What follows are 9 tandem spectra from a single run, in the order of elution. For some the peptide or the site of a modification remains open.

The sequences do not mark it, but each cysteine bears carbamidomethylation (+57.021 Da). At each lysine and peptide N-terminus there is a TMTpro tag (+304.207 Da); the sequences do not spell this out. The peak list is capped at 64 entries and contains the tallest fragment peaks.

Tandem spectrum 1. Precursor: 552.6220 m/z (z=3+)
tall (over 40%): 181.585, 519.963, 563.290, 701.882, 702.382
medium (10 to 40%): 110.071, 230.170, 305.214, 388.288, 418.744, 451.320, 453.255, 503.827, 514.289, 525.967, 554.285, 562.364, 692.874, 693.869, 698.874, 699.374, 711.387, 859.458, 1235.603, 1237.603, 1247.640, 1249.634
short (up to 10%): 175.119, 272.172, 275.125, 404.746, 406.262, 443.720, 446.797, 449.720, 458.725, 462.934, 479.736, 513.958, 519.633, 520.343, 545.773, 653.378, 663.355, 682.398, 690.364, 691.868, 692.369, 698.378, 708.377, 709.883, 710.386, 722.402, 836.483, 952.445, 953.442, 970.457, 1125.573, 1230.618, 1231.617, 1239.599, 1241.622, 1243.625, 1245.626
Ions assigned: 451.320 y1 +K, 653.378 y3 +SD, 406.262 b1 +T, 562.364 b2 +R, 836.483 b4 +HH, 418.744 b4++, 722.402 y4-H3PO4, 859.458 y5-H3PO4, 682.398 b3-NH3, 453.255 b5-H3PO4++, 554.285 b7-H3PO4++, 519.963 parent-H3PO4+++, 110.071 immonium H, 305.214 whole tag
Peptide: TRHHS(ph)SDK, 0.99
Share of listed intensity explained: 28%; Bond coverage: 5 of 7

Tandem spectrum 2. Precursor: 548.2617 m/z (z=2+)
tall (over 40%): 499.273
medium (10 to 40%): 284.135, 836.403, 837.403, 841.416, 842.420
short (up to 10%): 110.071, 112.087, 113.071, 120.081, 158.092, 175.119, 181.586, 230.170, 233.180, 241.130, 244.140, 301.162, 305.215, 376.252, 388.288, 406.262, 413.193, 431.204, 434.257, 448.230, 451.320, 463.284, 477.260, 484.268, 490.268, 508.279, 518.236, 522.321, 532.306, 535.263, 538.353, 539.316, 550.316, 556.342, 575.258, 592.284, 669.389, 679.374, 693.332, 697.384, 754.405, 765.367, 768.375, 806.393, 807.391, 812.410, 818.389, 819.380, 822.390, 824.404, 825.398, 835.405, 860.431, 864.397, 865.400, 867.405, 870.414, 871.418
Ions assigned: 175.119 y1 +R, 406.262 b1 +T, 463.284 b2 +G, 550.316 b3 +S, 697.384 b4 +F, 754.405 b5 +G, 158.092 y1-NH3, 244.140 y2-H3PO4, 301.162 y3-H3PO4, 448.230 y4-H3PO4, 535.263 y5-H3PO4, 592.284 y6-H3PO4, 532.306 b3-H2O, 679.374 b4-H2O, 522.321 a3, 669.389 a4, 499.273 parent-H3PO4++, 112.087 immonium R-NH3, 120.081 immonium F, 305.215 whole tag
Peptide: TGSFGS(ph)R, 0.99
Share of listed intensity explained: 42%; Bond coverage: 6 of 6

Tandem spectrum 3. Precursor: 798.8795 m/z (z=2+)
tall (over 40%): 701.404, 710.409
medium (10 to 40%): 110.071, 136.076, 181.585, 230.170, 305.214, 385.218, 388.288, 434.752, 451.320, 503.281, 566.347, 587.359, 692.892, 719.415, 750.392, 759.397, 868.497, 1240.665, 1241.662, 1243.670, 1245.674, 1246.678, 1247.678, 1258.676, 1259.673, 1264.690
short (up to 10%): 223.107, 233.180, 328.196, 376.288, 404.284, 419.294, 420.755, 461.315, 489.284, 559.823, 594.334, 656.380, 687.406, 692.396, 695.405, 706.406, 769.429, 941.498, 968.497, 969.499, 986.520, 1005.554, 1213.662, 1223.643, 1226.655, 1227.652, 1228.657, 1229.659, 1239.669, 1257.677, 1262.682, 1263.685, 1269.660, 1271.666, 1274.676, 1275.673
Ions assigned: 451.320 y1 +K, 461.315 b1 +R, 587.359 b3-H3PO4, 136.076 immonium Y, 305.214 whole tag
Peptide: RGS(ph)SY(ph)MK, 0.45; else RGSS(ph)Y(ph)MK, 0.25; else RGS(ph)S(ph)YMK, 0.20
Too few site-determining ions to place the modification firmly.

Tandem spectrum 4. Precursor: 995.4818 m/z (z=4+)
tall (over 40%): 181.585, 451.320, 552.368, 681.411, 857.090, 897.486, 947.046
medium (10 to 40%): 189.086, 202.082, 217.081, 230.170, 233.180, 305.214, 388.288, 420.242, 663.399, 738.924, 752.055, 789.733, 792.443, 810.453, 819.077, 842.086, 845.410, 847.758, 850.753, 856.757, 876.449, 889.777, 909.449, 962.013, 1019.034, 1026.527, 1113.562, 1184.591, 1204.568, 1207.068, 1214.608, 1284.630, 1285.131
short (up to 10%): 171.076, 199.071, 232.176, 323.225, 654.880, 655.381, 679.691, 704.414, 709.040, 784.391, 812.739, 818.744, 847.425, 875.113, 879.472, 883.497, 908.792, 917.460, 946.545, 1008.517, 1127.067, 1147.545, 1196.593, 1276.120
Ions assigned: 451.320 y1 +K, 552.368 y2 +T, 681.411 y3 +E, 810.453 y4 +E, 897.486 y5 +S, 1026.527 y6 +E, 1113.562 y7 +S, 1214.608 y8 +T, 420.242 b1 +D, 876.449 b5, 654.880 b6++ +K, 704.414 b7++ +V, 663.399 y3-H2O, 792.443 y4-H2O, 879.472 y5-H2O, 1008.517 y6-H2O, 1196.593 y8-H2O, 738.924 b8-H3PO4++, 962.013 b12-H3PO4++, 1019.034 b13-H3PO4++, 1127.067 b15-H3PO4++, 1284.630 b18-H3PO4++, 171.076 int(TS-H2O), 189.086 int(TS), 199.071 int(SE-H2O), 202.082 int(NS), 217.081 int(SE), 305.214 whole tag, 655.381 b6++ 13C, 1285.131 b18-H3PO4++ 13C
Peptide: DREGNKVS(ph)GPYENSENSNVTSESEETK, 0.99
Share of listed intensity explained: 58%; Bond coverage: 12 of 26

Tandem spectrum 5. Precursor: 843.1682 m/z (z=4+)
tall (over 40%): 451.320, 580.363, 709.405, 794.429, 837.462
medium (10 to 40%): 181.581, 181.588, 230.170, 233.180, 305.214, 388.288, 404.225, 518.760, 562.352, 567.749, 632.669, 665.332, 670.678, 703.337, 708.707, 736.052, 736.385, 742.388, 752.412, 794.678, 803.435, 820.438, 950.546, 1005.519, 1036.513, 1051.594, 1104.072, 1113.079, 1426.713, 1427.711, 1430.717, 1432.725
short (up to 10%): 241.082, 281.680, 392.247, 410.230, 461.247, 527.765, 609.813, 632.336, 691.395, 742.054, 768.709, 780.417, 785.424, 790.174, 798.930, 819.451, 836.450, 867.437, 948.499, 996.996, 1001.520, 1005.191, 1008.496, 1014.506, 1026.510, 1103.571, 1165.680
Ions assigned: 451.320 y1 +K, 580.363 y2 +E, 709.405 y3 +E, 837.462 y4 +Q, 950.546 y5 +I, 1051.594 y6 +T, 567.749 b6++, 562.352 y2-H2O, 281.680 y2-H2O++, 691.395 y3-H2O, 819.451 y4-H2O, 820.438 y4-NH3, 410.230 y4-H2O++, 404.225 b4-H3PO4++, 461.247 b5-H3PO4++, 1036.513 b6-H3PO4, 518.760 b6-H3PO4++, 996.996 b11-H3PO4++, 305.214 whole tag
Peptide: RNYS(ph)NDIS(ph)EKDDLTIQEEK, 0.98
Share of listed intensity explained: 41%; Bond coverage: 7 of 18

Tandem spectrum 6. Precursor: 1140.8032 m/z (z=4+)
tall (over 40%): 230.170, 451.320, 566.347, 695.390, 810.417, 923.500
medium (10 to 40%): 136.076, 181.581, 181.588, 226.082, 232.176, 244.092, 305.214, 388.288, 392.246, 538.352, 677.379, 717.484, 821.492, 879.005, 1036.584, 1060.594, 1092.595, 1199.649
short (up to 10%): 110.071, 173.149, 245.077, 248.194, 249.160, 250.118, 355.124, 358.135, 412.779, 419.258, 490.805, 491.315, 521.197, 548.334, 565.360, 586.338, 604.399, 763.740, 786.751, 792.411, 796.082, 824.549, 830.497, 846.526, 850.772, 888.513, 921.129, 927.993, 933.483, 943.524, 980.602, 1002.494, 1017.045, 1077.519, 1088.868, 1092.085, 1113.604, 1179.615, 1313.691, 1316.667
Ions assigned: 451.320 y1 +K, 566.347 y2 +D, 695.390 y3 +E, 810.417 y4 +D, 923.500 y5 +L, 1036.584 y6 +I, 1199.649 y7 +Y, 1313.691 y8 +N, 392.246 b1 +S, 824.549 b2 +K, 412.779 b2++, 927.993 b8++, 548.334 y2-H2O, 677.379 y3-H2O, 792.411 y4-H2O, 980.602 b4-H3PO4, 490.805 b4-H3PO4++, 821.492 b7-H3PO4++, 879.005 b8-H3PO4++, 943.524 b9-H3PO4++, 1017.045 b10-H3PO4++, 226.082 int(NE-H2O), 244.092 int(NE), 245.077 int(DE), 358.135 int(NEN), 521.197 int(NENY), 136.076 immonium Y, 305.214 whole tag
Peptide: SKSS(ph)NKDDEM(ox)QQCVTEQNENYILDEDK, 0.55; else SKS(ph)SNKDDEM(ox)QQCVTEQNENYILDEDK, 0.45
Too few site-determining ions to place the modification firmly.

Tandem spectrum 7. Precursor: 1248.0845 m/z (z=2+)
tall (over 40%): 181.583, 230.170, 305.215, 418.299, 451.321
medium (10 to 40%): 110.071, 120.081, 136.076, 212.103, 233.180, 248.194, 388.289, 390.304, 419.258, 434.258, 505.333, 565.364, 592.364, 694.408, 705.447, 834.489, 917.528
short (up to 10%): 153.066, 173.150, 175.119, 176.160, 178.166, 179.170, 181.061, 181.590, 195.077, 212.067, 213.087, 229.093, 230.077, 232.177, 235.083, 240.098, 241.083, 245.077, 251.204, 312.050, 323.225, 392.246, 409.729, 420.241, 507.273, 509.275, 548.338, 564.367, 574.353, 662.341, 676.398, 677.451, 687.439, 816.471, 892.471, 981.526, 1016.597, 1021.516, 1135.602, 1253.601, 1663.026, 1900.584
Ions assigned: 451.321 y1 +K, 565.364 y2 +N, 694.408 y3 +E, 418.299 b1 +I, 505.333 b2 +S, 592.364 b3 +S, 705.447 b4 +I, 834.489 b5 +E, 981.526 b6 +M(ox), 548.338 y2-NH3, 676.398 y3-H2O, 892.471 y5-CH4SO, 1021.516 y6-CH4SO, 574.353 b3-H2O, 687.439 b4-H2O, 917.528 b6-CH4SO, 1016.597 b7-CH4SO, 390.304 a1, 564.367 a3, 677.451 a4, 136.076 immonium Y, 305.215 whole tag
Peptide: ISSIEM(ox)VS(ph)YEM(ox)DENK, 0.90; else ISSIEM(ox)VSY(ph)EM(ox)DENK, 0.10
Too few site-determining ions to place the modification firmly.
Share of listed intensity explained: 48%; Bond coverage: 9 of 14

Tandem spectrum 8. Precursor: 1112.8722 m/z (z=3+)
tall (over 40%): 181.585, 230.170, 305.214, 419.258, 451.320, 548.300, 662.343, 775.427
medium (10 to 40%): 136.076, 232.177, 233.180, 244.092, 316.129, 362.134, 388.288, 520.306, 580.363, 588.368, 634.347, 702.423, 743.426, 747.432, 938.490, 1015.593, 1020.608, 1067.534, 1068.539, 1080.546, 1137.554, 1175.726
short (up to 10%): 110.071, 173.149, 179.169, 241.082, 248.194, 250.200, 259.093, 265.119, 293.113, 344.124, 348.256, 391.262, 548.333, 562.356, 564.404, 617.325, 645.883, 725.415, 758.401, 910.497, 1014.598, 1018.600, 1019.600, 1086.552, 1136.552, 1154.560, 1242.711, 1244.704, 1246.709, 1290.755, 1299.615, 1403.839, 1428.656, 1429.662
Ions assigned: 451.320 y1 +K, 580.363 y2 +E, 743.426 y3 +Y, 1175.726 y4 +K, 588.368 y4++, 1290.755 y5 +D, 645.883 y5++, 1403.839 y6 +I, 702.423 y6++, 419.258 b1 +N, 548.300 b2 +E, 662.343 b3 +N, 775.427 b4 +I, 938.490 b5 +Y, 1067.534 b6 +E, 562.356 y2-H2O, 725.415 y3-H2O, 1086.552 y12-H3PO4++, 758.401 b4-NH3, 1136.552 b7-H3PO4, 1299.615 b8-H3PO4, 1428.656 b9-H3PO4, 391.262 a1, 520.306 a2, 634.347 a3, 747.432 a4, 910.497 a5, 241.082 int(EE-H2O), 244.092 int(EN), 259.093 int(EE), 265.119 int(YE-CO), 293.113 int(YE), 548.333 int(DK), 136.076 immonium Y, 305.214 whole tag, 1068.539 b6 13C, 1429.662 b9-H3PO4 13C
Peptide: NENIYES(ph)YEEYDIDKYEK, 0.90; else NENIYESYEEY(ph)DIDKYEK, 0.05
Too few site-determining ions to place the modification firmly.
Share of listed intensity explained: 68%; Bond coverage: 12 of 17

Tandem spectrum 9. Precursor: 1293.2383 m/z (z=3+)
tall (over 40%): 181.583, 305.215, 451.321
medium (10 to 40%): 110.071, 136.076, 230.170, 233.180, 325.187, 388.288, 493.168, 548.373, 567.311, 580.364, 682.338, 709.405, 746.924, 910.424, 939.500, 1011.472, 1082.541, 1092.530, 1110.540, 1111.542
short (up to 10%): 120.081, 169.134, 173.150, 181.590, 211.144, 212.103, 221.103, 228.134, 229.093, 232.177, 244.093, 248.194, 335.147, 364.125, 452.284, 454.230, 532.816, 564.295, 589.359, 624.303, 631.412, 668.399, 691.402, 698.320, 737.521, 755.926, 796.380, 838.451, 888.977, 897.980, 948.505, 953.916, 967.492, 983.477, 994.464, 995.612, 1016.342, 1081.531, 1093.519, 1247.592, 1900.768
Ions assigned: 451.321 y1 +K, 580.364 y2 +E, 709.405 y3 +E, 838.451 y4 +E, 967.492 y5 +E, 1081.531 y6 +N, 452.284 b1 +F, 567.311 b2 +D, 682.338 b3 +D, 796.380 b4 +N, 910.424 b5 +N, 1011.472 b6 +T, 1110.540 b7 +V, 1247.592 b8 +H, 624.303 b8++, 691.402 y3-H2O, 1092.530 b7-H2O, 1093.519 b7-NH3, 983.477 a6, 1082.541 a7, 325.187 int(NPL), 454.230 int(PLNE), 110.071 immonium H, 120.081 immonium F, 136.076 immonium Y, 305.215 whole tag
Peptide: FDDNNTVHM(ox)NS(ph)YDDQLYNPLNEEEEK, 0.45; else FDDNNTVHM(ox)NSYDDQLY(ph)NPLNEEEEK, 0.30; else FDDNNTVHM(ox)NSY(ph)DDQLYNPLNEEEEK, 0.20
Too few site-determining ions to place the modification firmly.

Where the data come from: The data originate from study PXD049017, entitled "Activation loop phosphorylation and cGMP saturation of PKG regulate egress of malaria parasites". Source organism: Plasmodium falciparum 3D7. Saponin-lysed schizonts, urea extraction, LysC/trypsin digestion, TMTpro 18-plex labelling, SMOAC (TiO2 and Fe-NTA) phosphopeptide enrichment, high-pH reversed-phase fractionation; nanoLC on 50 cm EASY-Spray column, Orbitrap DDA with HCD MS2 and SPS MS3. The sample: strain: 3D7; material: schizonts; treatment: compound 2 for 2 h then washout for 15 min; extract: phosphopeptides (SMOAC TiO2 and Fe-NTA), high pH reversed-phase fraction; tmt mix: PKG-GFP control, pkg T695A and pkg T695E lines (rapamycin treated), 3 biological x 2 technical replicates; fraction: 4. Digested with trypsin. Fragmentation by HCD; spectra measured on Orbitrap Eclipse.